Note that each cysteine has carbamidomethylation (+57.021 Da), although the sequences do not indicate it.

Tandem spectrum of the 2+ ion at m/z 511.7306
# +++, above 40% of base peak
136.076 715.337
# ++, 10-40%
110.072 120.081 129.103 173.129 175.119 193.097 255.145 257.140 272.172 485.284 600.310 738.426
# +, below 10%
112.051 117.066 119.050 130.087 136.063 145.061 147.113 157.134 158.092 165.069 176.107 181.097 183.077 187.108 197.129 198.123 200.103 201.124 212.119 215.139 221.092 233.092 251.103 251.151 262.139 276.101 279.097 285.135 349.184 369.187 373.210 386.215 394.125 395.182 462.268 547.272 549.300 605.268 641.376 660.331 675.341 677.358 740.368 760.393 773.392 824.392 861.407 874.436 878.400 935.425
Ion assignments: 175.12 [y1+], 272.17 [y2+], 386.22 [y3+], 485.28 [y4+], 600.31 [y5+], 715.34 [y6+], 878.40 [y7+], 935.43 [y8+], 145.06 [b2+], 158.09 [y1-NH3+], 255.15 [y2-NH3+], 369.19 [y3-NH3+], 117.07 [a2+], 193.10 [int GY-CO], 221.09 [int GY], 251.10 [int YD-CO], 279.10 [int YD], 394.13 [int YDD], 136.08 [immonium Y]
Possible identities:
#1 SGYDDVNPR - secure, 99%
Chemical formula: C42H63N13O17
Intensity explained: 53%
Residues the ladder does not order: none

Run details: Organisms in this study: Spodoptera frugiperda and Trichoplusia ni. Sample details: strain: Sf21; material: cells; extract: tryptic peptides, high pH reversed-phase prefractionated; method: MaxQuant Andromeda peak list, HCD FTMS. Digestion of the proteins employed trypsin. Processing: isotope clusters collapsed and converted to charge 1; other peaks left as measured.